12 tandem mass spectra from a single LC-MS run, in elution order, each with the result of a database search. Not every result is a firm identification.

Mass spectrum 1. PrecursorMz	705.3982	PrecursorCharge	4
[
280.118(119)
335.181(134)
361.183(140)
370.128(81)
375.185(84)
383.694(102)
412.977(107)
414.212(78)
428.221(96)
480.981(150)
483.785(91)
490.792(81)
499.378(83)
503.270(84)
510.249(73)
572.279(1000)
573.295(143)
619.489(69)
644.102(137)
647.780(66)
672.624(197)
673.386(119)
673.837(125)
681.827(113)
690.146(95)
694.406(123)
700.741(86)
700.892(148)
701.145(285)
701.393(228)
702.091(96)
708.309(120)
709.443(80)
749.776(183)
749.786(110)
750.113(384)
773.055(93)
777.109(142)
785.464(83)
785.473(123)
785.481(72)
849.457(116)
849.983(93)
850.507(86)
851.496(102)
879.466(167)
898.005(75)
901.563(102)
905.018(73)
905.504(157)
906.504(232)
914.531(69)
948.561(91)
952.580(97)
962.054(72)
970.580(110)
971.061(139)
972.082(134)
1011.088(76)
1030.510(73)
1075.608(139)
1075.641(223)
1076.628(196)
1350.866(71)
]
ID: REATNPPIIQEEKPKKKKKAQEDL - 90%
Formula: C123H212N36O39
From protein: Protein disulfide-isomerase A3 (Pdia3, P27773)
Order taken from the database: R1-N5, I9-Q10, E12-L24
Assignments: 375.185 [b7-NH3 2+] | 383.694 [b7 2+] | 572.279 [b5] | 700.892 [prec-H2O 4+] | 701.145 [prec-NH3 4+] | 701.393 [prec-NH3 4+ M+1] | 749.776 [y19 3+] | 750.113 [y19 3+ M+1] | 785.473 [y13 2+] | 849.983 [y14 2+] | 879.466 [b8] | 905.018 [y15-H2O 2+] | 905.504 [y15-NH3 2+] | 962.054 [y16-NH3 2+] | 970.580 [y16 2+] | 1075.641 [y18 2+]

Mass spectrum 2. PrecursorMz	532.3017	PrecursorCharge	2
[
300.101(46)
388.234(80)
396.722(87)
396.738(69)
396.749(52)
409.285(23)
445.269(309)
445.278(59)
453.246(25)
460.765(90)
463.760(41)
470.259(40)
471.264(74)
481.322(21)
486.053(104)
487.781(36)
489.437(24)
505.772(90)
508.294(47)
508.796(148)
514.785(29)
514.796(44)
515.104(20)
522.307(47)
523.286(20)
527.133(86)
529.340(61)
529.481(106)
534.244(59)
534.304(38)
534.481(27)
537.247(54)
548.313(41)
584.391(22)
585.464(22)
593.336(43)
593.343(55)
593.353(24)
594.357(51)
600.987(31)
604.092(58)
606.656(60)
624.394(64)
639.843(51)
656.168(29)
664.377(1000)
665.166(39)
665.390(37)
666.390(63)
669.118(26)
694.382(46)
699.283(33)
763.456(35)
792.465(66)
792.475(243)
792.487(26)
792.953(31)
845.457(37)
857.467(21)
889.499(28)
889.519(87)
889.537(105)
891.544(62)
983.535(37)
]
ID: SSPKAALRYA - 90%
Formula: C47H78N14O14
Order taken from the database: L7-Y9
Assignments: 388.234 [y7-NH3 2+] | 396.738 [y7 2+] | 445.269 [y8 2+] | 453.246 [b5-H2O] | 471.264 [b5] | 487.781 [b9 2+] | 522.307 [y4] | 523.286 [prec-H2O 2+] | 593.343 [y5] | 664.377 [y6] | 792.475 [y7] | 889.519 [y8]

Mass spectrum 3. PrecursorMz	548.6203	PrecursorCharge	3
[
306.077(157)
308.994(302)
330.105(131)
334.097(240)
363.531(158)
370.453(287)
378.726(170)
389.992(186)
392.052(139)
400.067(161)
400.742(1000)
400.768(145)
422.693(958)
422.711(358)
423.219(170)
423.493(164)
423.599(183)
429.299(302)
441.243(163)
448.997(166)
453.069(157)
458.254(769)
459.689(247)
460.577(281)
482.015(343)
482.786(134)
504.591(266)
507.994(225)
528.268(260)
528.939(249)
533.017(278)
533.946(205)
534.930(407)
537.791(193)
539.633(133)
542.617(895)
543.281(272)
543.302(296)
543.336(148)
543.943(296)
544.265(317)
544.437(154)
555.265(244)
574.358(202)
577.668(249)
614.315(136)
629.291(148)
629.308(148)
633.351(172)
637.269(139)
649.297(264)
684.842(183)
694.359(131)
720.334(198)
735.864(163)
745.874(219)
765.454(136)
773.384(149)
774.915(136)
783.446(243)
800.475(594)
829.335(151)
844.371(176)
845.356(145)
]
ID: (+42.01)-MQRRDDPASRLTR - 90%
Formula: C65H114N26O22S
From protein: KH domain-containing, RNA-binding, signal transduction-associated protein 1 (Khdrbs1, Q60749)
Order taken from the database: M1-R4, P7-L11, T12-R13
Assignments: 400.742 [y7 2+] | 422.693 [b6 2+] | 458.254 [y8 2+] | 542.617 [prec-H2O 3+] | 614.315 [b4] | 684.842 [b11 2+] | 783.446 [y7-NH3] | 800.475 [y7] | 844.371 [b6]

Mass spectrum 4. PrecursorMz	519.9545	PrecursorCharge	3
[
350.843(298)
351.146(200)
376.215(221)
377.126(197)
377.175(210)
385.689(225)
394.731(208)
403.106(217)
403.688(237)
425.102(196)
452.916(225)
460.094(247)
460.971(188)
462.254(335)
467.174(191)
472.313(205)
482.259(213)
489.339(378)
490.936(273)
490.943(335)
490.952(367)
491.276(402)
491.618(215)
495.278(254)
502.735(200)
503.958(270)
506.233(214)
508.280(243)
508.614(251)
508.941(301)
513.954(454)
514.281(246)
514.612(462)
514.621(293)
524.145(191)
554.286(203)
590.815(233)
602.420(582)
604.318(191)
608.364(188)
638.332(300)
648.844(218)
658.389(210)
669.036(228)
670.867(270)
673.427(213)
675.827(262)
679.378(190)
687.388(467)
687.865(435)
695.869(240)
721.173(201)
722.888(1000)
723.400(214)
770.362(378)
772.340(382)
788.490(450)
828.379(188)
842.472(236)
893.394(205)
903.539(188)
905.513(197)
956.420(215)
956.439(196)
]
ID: SPKVENDGELKTKL - 90%
Formula: C67H116N18O24
From protein: Solute carrier organic anion transporter family member 1A1 (Slco1a1, Q9QXZ6)
Order taken from the database: K3-D7, G8-E9, K11-L14
Assignments: 377.175 [b7-NH3 2+] | 385.689 [b7 2+] | 472.313 [y4-NH3] | 489.339 [y4] | 490.943 [y13 3+] | 491.276 [y13 3+ M+1] | 513.954 [prec-H2O 3+] | 514.281 [prec-NH3 3+] | 602.420 [y5] | 687.388 [y12 2+] | 770.362 [b7] | 788.490 [y7] | 956.439 [b9]

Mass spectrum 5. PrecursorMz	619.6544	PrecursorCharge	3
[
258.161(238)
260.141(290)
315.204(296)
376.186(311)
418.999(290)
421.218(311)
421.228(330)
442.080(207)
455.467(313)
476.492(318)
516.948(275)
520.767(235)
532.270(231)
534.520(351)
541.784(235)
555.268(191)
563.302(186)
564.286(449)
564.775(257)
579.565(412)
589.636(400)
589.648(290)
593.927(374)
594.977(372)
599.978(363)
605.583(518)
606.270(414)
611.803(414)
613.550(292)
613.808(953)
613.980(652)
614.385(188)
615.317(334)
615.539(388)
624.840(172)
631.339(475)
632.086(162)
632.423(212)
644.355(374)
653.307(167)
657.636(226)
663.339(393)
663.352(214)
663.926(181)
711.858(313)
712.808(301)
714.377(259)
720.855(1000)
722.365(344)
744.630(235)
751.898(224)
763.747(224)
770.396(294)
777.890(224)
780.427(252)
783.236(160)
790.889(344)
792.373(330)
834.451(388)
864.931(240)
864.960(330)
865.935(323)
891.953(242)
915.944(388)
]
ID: KDGPGGKEATWVVDVKNG - 90%
Formula: C81H129N23O27
From protein: Sterol carrier protein 2 (Scp2, P32020)
Order taken from the database: D2-W11, N17-G18
Assignments: 376.186 [b8-H2O 2+] | 532.270 [y5] | 555.268 [b11-H2O 2+] | 564.286 [b11 2+] | 613.808 [b12 2+] | 613.980 [prec-NH3 3+] | 631.339 [y6] | 663.352 [b13 2+] | 711.858 [b14-H2O 2+] | 720.855 [b14 2+] | 770.396 [b15 2+] | 834.451 [b16 2+] | 864.931 [y17 2+]

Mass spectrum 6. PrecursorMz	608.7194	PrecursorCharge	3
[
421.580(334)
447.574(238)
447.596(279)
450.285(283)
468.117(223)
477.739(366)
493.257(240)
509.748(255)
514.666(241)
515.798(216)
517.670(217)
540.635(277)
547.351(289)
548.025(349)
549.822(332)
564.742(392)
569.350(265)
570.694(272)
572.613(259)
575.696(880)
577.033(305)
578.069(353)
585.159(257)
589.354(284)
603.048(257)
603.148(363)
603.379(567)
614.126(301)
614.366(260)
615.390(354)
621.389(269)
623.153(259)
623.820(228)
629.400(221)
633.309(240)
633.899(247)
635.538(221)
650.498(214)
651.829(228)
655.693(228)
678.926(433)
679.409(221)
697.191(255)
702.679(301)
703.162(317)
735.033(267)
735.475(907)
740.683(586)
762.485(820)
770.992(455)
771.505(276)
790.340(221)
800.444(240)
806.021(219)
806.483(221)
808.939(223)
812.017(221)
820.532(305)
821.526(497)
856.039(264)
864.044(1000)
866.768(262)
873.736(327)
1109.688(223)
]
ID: PSVALKSPRLRRVFVV - 90%
Formula: C84H146N26O19
From protein: Sterol carrier protein 2 (Scp2, P32020)
Order taken from the database: K6-R11, R12-V16
Assignments: 547.351 [y14 3+] | 603.048 [prec-NH3 3+] | 603.379 [b11 2+] | 678.926 [y11 2+] | 735.475 [y12 2+] | 762.485 [y13-NH3 2+] | 770.992 [y13 2+] | 812.017 [y14-NH3 2+] | 820.532 [y14 2+] | 864.044 [y15 2+]

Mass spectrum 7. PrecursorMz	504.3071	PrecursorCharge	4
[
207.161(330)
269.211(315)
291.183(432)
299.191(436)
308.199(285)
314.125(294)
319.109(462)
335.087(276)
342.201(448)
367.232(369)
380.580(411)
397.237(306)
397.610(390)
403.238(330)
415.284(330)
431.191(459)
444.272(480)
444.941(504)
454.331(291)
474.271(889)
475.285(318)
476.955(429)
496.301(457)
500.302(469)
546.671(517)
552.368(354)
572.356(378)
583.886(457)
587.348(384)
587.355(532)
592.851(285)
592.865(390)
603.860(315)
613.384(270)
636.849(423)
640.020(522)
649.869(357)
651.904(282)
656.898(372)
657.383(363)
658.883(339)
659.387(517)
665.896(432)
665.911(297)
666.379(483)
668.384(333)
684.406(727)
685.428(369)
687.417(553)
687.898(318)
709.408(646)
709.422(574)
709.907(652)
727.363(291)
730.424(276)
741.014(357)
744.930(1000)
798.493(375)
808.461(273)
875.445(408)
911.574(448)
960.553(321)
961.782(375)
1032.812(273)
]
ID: RIQKATLSRLYPLALRD - 90%
Formula: C90H156N28O24
From protein: Peroxisome assembly protein 26 (Pex26, Q8BGI5)
Order taken from the database: R1-K4, L7-R9, L10-Y11, A14-D17
Assignments: 299.191 [b5 2+] | 444.272 [b11 3+] | 474.271 [y4] | 587.348 [y5] | 656.898 [b11-H2O 2+] | 657.383 [b11-NH3 2+] | 658.883 [y11 2+] | 659.387 [y11 2+ M+1] | 665.896 [b11 2+] | 684.406 [y6] | 709.408 [y12 2+] | 709.907 [y12 2+ M+1] | 744.930 [y13 2+] | 960.553 [y8]

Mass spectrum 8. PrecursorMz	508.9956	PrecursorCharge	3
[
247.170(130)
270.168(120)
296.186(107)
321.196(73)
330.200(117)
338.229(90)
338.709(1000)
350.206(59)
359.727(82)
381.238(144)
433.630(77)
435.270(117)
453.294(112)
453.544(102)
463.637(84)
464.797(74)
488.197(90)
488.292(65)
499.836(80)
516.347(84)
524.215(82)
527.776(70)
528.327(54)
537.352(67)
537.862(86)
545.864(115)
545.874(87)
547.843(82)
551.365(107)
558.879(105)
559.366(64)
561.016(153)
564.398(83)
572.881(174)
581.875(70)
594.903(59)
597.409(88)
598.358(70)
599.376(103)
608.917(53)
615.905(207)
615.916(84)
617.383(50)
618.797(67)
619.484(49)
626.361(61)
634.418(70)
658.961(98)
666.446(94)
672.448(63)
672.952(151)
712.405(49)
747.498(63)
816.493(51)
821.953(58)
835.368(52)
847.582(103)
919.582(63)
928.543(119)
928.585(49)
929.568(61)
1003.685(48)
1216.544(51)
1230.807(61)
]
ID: KAIGVKPPRGILLY - 85%
Formula: C73H125N19O16
From protein: Transitional endoplasmic reticulum ATPase (Vcp, Q01853)
Order taken from the database: K1-K6, P7-I11
Assignments: 559.366 [b11 2+] | 597.409 [b6] | 598.358 [y11-NH3 2+] | 615.905 [b12 2+] | 672.448 [b13 2+] | 1230.807 [b12]

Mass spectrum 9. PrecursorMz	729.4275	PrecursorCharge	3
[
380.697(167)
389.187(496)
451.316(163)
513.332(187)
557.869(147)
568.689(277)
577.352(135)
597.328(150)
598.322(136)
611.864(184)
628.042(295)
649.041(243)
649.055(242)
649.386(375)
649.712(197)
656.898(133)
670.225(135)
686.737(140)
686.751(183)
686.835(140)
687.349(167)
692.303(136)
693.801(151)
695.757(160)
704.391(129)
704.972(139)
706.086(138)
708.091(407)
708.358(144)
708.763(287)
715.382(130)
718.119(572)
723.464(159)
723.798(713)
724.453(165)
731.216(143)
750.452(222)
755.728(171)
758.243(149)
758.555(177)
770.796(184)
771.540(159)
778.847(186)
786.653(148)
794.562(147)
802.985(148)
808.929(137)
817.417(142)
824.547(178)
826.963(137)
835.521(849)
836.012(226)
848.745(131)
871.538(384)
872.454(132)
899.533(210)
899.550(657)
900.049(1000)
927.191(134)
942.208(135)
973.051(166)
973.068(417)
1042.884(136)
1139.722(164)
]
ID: AGLM(+15.99)GAGIAQVSVDKGLKTLLK - 60%
Assignments: 389.187 [b4] | 557.869 [y10 2+] | 687.349 [b8] | 708.091 [prec-CH4SO 3+] | 835.521 [y16 2+] | 899.550 [y18 2+] | 900.049 [y18 2+ M+1] | 973.068 [y19 2+]

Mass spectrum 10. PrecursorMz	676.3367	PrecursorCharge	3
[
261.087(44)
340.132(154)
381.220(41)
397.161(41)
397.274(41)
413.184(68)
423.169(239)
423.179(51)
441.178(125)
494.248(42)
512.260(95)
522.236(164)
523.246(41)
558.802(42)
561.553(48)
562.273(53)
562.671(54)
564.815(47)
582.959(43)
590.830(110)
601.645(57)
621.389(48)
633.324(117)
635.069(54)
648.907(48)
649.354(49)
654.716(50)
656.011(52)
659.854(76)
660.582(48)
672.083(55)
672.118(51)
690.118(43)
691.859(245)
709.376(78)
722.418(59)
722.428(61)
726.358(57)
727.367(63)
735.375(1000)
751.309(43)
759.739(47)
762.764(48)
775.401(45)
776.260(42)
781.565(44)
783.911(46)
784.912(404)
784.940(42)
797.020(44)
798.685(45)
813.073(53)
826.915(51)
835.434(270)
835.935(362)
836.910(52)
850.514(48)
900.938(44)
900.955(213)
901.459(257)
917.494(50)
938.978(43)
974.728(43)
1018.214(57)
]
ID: EPMTVSSDQMAKLRSLFS - 90%
Formula: C86H143N23O29S2
From protein: Carbonic anhydrase 3 (Ca3, P16015)
Order taken from the database: S7-D8, Q9-A11, L13-S18
Assignments: 340.132 [b3-H2O] | 441.178 [b4-H2O] | 590.830 [y10 2+] | 633.324 [y17 3+] | 691.859 [y12 2+] | 722.418 [y6] | 735.375 [y13 2+] | 784.912 [y14 2+] | 826.915 [y15-NH3 2+] | 835.434 [y15 2+] | 835.935 [y15 2+ M+1] | 850.514 [y7] | 900.955 [y16 2+] | 901.459 [y16 2+ M+1]

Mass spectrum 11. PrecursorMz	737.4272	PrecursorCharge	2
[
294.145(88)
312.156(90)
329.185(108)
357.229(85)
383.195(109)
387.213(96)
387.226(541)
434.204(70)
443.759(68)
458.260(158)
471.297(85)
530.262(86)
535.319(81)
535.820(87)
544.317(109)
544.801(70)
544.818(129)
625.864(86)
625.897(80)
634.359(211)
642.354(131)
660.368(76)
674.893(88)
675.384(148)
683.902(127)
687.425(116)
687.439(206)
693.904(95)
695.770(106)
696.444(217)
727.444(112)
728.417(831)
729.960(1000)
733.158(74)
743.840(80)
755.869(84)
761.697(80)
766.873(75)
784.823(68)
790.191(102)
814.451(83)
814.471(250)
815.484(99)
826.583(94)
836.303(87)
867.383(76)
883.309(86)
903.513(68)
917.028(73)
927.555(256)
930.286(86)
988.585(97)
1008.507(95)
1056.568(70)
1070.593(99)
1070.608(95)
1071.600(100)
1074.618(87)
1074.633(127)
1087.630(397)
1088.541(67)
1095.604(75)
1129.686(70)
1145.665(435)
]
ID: QSIAFISRLAPTVA - 99%
Formula: C67H112N18O19
From protein: Transmembrane protein 33 (Tmem33, Q9CR67)
Order taken from the database: Q1-I3, P11-A14
Assignments: 312.156 [b3-NH3] | 329.185 [b3] | 383.195 [b4-NH3] | 387.226 [y4] | 458.260 [y5] | 530.262 [b5-NH3] | 535.319 [b10-H2O 2+] | 535.820 [b10-H2O 2+ M+1] | 544.317 [b10 2+] | 544.818 [b10 2+ M+1] | 634.359 [b12-H2O 2+] | 642.354 [b6-H2O] | 660.368 [b6] | 683.902 [b13-H2O 2+] | 727.444 [y7] | 728.417 [prec-H2O 2+] | 814.471 [y8] | 903.513 [b8] | 927.555 [y9] | 1070.593 [b10-NH3] | 1071.600 [b10-NH3 M+1] | 1074.633 [y10] | 1087.630 [b10] | 1145.665 [y11]

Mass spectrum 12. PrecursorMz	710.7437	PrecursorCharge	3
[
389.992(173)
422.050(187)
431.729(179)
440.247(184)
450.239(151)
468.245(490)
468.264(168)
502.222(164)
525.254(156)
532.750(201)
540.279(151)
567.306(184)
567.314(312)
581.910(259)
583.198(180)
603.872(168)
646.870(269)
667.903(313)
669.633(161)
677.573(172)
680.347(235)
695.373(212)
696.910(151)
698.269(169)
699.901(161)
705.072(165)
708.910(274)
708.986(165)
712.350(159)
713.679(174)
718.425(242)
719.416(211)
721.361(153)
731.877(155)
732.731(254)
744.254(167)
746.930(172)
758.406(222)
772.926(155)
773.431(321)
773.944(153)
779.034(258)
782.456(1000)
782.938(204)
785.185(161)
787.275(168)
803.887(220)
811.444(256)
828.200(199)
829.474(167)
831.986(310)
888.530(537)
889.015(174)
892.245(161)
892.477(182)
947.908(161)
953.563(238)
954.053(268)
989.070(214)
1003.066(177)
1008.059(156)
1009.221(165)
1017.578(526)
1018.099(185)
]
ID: PGAELVQTPLQLYRYLLR - 90%
Formula: C99H160N26O26
From protein: LYR motif-containing protein 9 (Lyrm9, Q3UN90)
Order taken from the database: P1-E4, P9-R18
Assignments: 440.247 [a5] | 450.239 [b5-H2O] | 468.245 [b5] | 567.314 [b6] | 667.903 [y10 2+] | 695.373 [b7] | 705.072 [prec-NH3 3+] | 718.425 [y11 2+] | 773.944 [y12-NH3 2+] | 782.456 [y12 2+] | 831.986 [y13 2+] | 888.530 [y14 2+]

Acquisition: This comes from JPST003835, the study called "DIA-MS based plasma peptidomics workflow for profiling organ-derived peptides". The sample was obtained from Mus musculus. The study builds a DIA-MS peptidomics workflow for mouse plasma, using organ-derived peptides to make empirical spectral libraries. Peptide extracts from plasma and eleven organs were acquired by DDA and DIA, used to build libraries, and then applied to plasma DIA data. Sample details: material: liver; extract: endogenous peptide extract. Data were acquired on peptides that had not been treated with a protease. Instrument: timsTOF HT.